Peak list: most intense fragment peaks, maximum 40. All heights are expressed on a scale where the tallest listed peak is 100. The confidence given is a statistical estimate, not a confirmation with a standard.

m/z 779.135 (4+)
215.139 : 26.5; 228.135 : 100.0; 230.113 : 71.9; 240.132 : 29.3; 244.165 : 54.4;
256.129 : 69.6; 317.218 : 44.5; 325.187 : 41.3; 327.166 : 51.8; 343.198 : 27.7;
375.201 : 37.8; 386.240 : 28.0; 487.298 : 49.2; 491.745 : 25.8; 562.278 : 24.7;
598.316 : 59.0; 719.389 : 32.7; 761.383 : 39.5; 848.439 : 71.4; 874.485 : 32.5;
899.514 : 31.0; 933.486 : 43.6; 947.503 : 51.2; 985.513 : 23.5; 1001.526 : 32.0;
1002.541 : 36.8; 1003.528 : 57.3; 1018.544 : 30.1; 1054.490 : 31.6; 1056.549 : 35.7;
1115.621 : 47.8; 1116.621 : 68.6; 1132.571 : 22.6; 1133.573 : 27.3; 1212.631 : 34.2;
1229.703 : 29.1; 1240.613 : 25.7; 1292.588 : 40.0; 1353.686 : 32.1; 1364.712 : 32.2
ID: GATLIADYGHNPDAIQALC(cam)NAVETMPSKR
Certainty: 90%
Formula: C132H213N39O44S2
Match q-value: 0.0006
Protein match: Cyanophycin synthetase (cphA1, Q1LQI7)
Taxon: Cupriavidus metallidurans
Neutral mass: 3112.511 Da
Order taken from the database: G1-T3, I5-L18, T24-M25, P26-R29
Fragment annotation: b3 = 230.11; b4-H2O = 325.19; b4 = 343.20; y4 = 487.30; y6 = 719.39; y7 = 848.44; y8 = 947.50; y9-NH3 = 1001.53; y9 = 1018.54; y10 = 1132.57; y10 isotope = 1133.57; y11 = 1292.59

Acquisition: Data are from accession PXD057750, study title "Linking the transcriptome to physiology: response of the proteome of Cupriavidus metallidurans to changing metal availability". Source species: Cupriavidus metallidurans CH34. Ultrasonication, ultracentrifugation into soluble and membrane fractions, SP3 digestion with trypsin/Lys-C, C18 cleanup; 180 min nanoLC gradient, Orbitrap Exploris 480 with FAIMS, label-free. Recorded for this sample: medium: Tris-buffered mineral salt medium with sodium gluconate. Protease: trypsin. Mass spectrometer Orbitrap Exploris 480, fragmentation HCD.